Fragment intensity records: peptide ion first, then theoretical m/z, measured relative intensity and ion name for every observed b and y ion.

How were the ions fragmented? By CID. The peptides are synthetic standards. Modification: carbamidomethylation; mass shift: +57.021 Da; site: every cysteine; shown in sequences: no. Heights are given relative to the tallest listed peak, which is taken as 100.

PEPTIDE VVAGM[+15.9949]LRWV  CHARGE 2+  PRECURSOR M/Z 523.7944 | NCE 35
<pre>
199.144  25 [b2],
270.181  6 [b3],
287.179  9 [y4++],
304.166  14 [y2],
327.203  1 [b4],
360.697  2 [y5++],
372.215  2 [b7++],
424.726  37 [y7++],
460.267  11 [y3],
465.255  29 [b8++],
474.238  16 [b5],
573.351  10 [y4],
587.322  6 [b6],
720.386  4 [y5],
743.423  26 [b7],
777.408  20 [y6],
848.445  100 [y7],
929.503  4 [b8],
947.513  2 [y8]
</pre>

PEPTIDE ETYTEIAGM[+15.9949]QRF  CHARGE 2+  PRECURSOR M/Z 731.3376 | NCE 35
<pre>
231.098  1 [b2],
322.187  8 [y2],
394.161  3 [b3],
419.716  1 [y7++],
450.246  20 [y3],
484.237  1 [y8++],
495.209  4 [b4],
534.761  2 [y9++],
597.281  15 [y4],
616.292  14 [y10++],
624.251  10 [b5],
648.798  59 [b11++],
654.303  100 [y5],
666.816  26 [y11++],
725.340  32 [y6],
808.372  16 [b7],
838.424  39 [y7],
865.394  5 [b8],
967.467  18 [y8],
1012.429  9 [b9],
1068.514  14 [y9],
1140.488  4 [b10],
1231.578  1 [y10]
</pre>

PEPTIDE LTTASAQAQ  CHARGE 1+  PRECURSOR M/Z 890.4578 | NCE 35
<pre>
346.172  6 [y3],
387.224  2 [b4],
417.209  8 [y4],
474.256  1 [b5],
504.241  11 [y5],
545.293  11 [b6],
575.278  9 [y6],
673.352  38 [b7],
676.326  14 [y7],
744.389  100 [b8]
</pre>

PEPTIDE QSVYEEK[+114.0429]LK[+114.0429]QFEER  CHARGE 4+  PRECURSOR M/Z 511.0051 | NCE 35
<pre>
175.119  6 [y1],
216.098  5 [b2],
217.106  2 [y3++],
290.640  15 [y4++],
304.162  32 [y2],
315.166  4 [b3],
354.669  15 [y5++],
355.189  9 [y7+++],
433.204  69 [y3],
435.902  37 [y8+++],
445.230  11 [b9+++],
475.738  61 [y6++],
478.230  87 [b4],
478.916  31 [y9+++],
487.916  21 [b10+++],
489.730  8 [b7++],
521.930  16 [y10+++],
532.280  100 [y7++],
536.939  11 [b11+++],
546.272  3 [b8++],
576.285  89 [y11+++],
580.273  90 [y4],
607.272  7 [b5],
609.307  32 [y12+++],
622.967  3 [b13+++],
638.318  11 [y13+++],
653.349  34 [y8++],
667.341  7 [b9++],
708.331  62 [y5],
717.870  62 [y9++],
731.370  3 [b10++],
736.315  11 [b6],
782.392  9 [y10++],
863.923  6 [y11++]
</pre>

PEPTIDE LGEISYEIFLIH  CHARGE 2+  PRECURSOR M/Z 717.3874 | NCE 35
<pre>
269.161  6 [y2],
300.155  28 [b3],
382.245  23 [y3],
386.224  3 [y6++],
413.239  17 [b4],
500.271  8 [b5],
511.271  2 [y8++],
529.313  49 [y4],
567.813  2 [y9++],
632.335  7 [y10++],
642.397  34 [y5],
660.845  7 [y11++],
663.335  11 [b6],
771.440  40 [y6],
792.377  12 [b7],
905.461  17 [b8],
934.503  51 [y7],
1021.535  100 [y8],
1052.530  16 [b9],
1134.619  24 [y9],
1165.614  7 [b10],
1263.662  2 [y10],
1278.698  8 [b11],
1320.683  4 [y11]
</pre>

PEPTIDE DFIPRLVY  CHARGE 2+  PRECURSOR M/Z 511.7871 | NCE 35
<pre>
182.081  10 [y1],
263.103  37 [b2],
281.150  2 [y2],
376.187  45 [b3],
380.739  7 [y6++],
421.250  11 [b7++],
454.274  1 [y7++],
647.388  100 [y5],
742.425  3 [b6],
760.472  16 [y6],
841.493  18 [b7]
</pre>

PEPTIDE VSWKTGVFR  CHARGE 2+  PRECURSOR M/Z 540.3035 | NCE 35
<pre>
175.119  3 [y1],
187.108  5 [b2],
322.187  6 [y2],
354.214  6 [y6++],
373.187  3 [b3],
421.256  4 [y3],
447.253  47 [y7++],
478.277  34 [y4],
490.769  60 [y8++],
501.282  6 [b4],
579.325  100 [y5],
602.330  9 [b5],
659.351  2 [b6],
707.420  36 [y6],
758.420  2 [b7],
893.499  12 [y7],
905.488  3 [b8],
980.531  1 [y8]
</pre>

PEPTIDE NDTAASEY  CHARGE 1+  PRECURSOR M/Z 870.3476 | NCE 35
<pre>
311.124  1 [y2],
331.125  5 [b3],
398.156  3 [y3],
402.162  9 [b4],
469.193  11 [y4],
473.199  46 [b5],
540.230  11 [y5],
560.231  36 [b6],
641.278  13 [y6],
689.274  100 [b7],
756.305  3 [y7]
</pre>

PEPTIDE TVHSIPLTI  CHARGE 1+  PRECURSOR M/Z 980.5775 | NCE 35
<pre>
338.182  22 [b3],
425.214  31 [b4],
443.286  20 [y4],
538.298  100 [b5],
556.370  6 [y5],
635.351  4 [b6],
748.435  16 [b7],
780.461  35 [y7],
849.483  47 [b8]
</pre>

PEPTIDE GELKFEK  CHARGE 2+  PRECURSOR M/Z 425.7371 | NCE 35
<pre>
147.113  12 [y1],
187.071  17 [b2],
276.155  6 [y2],
300.155  3 [b3],
332.705  100 [y5++],
397.226  5 [y6++],
551.319  20 [y4],
575.319  5 [b5],
664.403  46 [y5],
704.361  22 [b6]
</pre>